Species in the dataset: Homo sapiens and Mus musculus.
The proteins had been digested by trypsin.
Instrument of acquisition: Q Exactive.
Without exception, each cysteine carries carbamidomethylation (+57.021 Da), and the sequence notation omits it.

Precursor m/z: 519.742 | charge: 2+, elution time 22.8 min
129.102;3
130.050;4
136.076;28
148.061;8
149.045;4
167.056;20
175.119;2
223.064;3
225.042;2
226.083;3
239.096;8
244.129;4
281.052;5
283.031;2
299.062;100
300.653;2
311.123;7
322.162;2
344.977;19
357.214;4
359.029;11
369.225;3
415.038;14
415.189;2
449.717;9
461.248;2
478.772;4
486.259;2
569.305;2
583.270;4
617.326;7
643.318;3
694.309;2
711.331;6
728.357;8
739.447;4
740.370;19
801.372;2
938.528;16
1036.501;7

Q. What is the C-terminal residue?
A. Glutamate (E)

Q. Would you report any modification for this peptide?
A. Modifications to report: none.

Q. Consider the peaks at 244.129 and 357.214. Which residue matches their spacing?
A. Gap of 113.085 observed, consistent with residue mass 113.084 for leucine or isoleucine (L/I).

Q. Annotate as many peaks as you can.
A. 148.061 (y1), 311.123 (y2), 244.129 (b2), 357.214 (b3), 486.259 (b4), 300.653 (b5²⁺), 728.357 (b6), 130.050 (y1-H2O), 583.270 (b5-NH3), 711.331 (b6-NH3), 136.076 (imm Y)

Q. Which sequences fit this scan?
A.
- KDIENQYE: 0.99

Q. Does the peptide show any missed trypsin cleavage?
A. After K1; 1 in total.

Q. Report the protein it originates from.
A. Keratin, type I cytoskeletal 9 (KRT9, P35527, Homo sapiens), residues 339 to 346.

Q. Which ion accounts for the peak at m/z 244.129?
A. The peak at m/z 244.129 comes from b2, that is, the first 2 residues (KD), charge 1+.